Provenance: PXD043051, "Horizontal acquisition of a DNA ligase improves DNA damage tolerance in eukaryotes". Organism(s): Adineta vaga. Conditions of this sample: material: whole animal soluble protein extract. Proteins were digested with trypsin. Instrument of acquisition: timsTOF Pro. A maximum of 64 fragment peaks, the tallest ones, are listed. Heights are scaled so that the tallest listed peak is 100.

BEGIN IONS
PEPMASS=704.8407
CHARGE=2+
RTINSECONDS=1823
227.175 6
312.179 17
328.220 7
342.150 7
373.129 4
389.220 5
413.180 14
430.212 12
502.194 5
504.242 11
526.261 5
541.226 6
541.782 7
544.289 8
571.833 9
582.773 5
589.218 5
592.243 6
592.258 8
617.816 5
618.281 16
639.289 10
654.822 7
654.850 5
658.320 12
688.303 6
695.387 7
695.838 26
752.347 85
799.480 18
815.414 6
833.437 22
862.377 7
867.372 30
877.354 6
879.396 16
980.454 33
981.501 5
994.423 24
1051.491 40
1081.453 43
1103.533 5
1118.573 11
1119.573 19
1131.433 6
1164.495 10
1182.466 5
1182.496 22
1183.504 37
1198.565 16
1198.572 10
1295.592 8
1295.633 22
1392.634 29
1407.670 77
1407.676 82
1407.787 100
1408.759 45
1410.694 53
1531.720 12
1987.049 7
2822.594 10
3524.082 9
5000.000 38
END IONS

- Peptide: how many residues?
  The peptide is 12 residues long.

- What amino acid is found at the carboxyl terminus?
  That is lysine (K).

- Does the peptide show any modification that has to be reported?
  No, none to report.

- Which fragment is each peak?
  389.220 (y3), 504.242 (y4), 618.281 (y5), 879.396 (y7), 994.423 (y8), 1081.453 (y9), 541.226 (y9 2+), 1182.496 (y10), 1295.592 (y11), 227.175 (b2), 328.220 (b3), 862.377 (y7-NH3), 1164.495 (y10-H2O), 639.289 (y11-H2O 2+), 695.838 (p-H2O 2+)

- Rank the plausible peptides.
  LLTSDNFNDNQK
Chance of being right: 0.99

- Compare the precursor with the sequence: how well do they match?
  A theoretical m/z of 704.8388 puts the error at +2.7 ppm.